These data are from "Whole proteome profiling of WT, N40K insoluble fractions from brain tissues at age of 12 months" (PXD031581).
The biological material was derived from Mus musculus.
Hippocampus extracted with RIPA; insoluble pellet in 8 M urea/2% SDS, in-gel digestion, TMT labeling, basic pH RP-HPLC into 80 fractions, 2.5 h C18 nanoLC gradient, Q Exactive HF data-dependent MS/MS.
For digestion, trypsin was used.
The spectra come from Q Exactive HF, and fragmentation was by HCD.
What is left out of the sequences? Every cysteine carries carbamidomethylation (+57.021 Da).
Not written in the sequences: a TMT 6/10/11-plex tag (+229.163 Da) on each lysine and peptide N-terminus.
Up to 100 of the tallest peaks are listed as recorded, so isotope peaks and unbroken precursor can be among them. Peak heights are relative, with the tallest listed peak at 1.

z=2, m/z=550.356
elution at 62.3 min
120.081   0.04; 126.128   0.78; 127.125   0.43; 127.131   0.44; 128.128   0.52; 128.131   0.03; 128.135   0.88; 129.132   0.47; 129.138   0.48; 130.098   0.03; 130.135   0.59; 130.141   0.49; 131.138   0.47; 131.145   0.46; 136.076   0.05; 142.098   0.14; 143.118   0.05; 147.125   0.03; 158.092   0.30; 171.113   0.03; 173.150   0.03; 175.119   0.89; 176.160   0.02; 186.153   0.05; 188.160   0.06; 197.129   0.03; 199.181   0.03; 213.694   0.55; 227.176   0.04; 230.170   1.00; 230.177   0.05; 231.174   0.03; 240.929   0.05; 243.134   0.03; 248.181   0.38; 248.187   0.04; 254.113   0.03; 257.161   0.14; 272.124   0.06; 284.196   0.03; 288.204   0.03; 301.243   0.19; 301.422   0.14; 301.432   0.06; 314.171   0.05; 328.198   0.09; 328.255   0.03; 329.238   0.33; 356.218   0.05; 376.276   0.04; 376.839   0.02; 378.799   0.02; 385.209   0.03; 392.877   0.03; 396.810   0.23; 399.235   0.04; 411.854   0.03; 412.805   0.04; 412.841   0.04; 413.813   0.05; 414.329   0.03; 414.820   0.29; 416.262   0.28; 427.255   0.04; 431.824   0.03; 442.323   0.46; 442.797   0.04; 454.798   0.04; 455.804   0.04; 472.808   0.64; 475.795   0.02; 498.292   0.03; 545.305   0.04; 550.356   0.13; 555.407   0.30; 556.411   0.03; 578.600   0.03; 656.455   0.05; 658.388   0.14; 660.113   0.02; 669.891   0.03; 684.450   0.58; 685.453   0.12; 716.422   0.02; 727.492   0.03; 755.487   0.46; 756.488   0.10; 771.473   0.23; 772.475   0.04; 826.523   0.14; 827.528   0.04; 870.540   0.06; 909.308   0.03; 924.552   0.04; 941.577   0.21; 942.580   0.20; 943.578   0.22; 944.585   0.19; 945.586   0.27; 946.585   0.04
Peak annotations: 175.119 [y1], 416.262 [y4], 545.305 [y5], 658.388 [y6], 771.473 [y7], 329.238 [b1], 442.323 [b2], 555.407 [b3], 684.450 [b4], 755.487 [b5], 826.523 [b6], 158.092 [y1-NH3], 257.161 [y2-NH3], 328.198 [y3-NH3], 399.235 [y4-NH3], 301.243 [a1], 414.329 [a2], 656.455 [a4], 727.492 [a5], 550.356 [precursor^2], 143.118 [internal AV-CO], 171.113 [internal AV], 199.181 [internal LL-CO], 227.176 [internal LL], 243.134 [internal LE], 254.113 [internal EAA-H2O], 272.124 [internal EAA], 314.171 [internal LEA], 356.218 [internal LLE], 385.209 [internal LEAA], 427.255 [internal LLEA], 230.170 [intact tag], 126.128 [reporter], 127.125 [reporter], 127.131 [reporter], 128.128 [reporter], 128.131 [reporter], 128.135 [reporter], 129.132 [reporter], 129.138 [reporter], 130.135 [reporter], 130.141 [reporter], 131.138 [reporter], 131.145 [reporter], 231.174 [intact tag isotope], 556.411 [b3 isotope], 685.453 [b4 isotope], 756.488 [b5 isotope], 772.475 [y7 isotope], 827.528 [b6 isotope]
Shortlist:
1. VLLEAAVR, probability 0.99
Formula: C47[13C]4H91N12[15N]O13
Theoretical neutral mass: 1098.6964 Da
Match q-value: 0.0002
Observed mass: 1098.697 Da